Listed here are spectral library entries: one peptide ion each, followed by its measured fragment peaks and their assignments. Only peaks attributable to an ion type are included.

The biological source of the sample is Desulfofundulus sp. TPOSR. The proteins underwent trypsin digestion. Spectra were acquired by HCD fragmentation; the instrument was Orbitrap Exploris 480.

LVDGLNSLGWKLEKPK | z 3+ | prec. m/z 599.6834
102.055 : 0.02 "imm E"
129.103 : 0.15 "y1-H2O+"
143.118 : 0.03 "internal GL-CO"
147.114 : 0.05 "y1+"
159.094 : 0.02 "imm W"
171.114 : 0.02 "internal GL"
185.166 : 1.00 "a2+"
213.160 : 0.26 "b2+"
226.157 : 0.08 "y2-H2O+"
228.135 : 0.02 "internal LN"
244.167 : 0.34 "y2+"
286.142 : 0.05 "internal DGL"
328.189 : 0.04 "b3+"
372.262 : 0.08 "y3+"
400.182 : 0.03 "internal DGLN"
493.298 : 0.02 "y8++"
499.323 : 0.04 "internal KLEK"
501.305 : 0.04 "y4+"
549.842 : 0.02 "y9++"
593.358 : 0.04 "y10++"
614.387 : 0.06 "y5+"
641.863 : 0.03 "y11-NH3++"
650.378 : 0.16 "y11++"
706.919 : 0.03 "y12++"
707.423 : 0.03 "y12++ M+1"
726.919 : 0.03 "y13-NH3++"
727.417 : 0.04 "y13-NH3++ M+1"
735.429 : 0.22 "y13++"
742.481 : 0.07 "y6+"
783.943 : 0.09 "y14-H2O++"
784.436 : 0.17 "y14-NH3++"
792.944 : 0.95 "y14++"
833.478 : 0.02 "y15-H2O++"
833.971 : 0.03 "y15-NH3++"
842.476 : 0.17 "y15++"
928.563 : 0.05 "y7+"
985.589 : 0.22 "y8+"
1098.666 : 0.04 "y9+"
1099.668 : 0.04 "y9+ M+1"
1185.695 : 0.06 "y10+"
1299.743 : 0.06 "y11+"
Assignment confidence: firm, 99%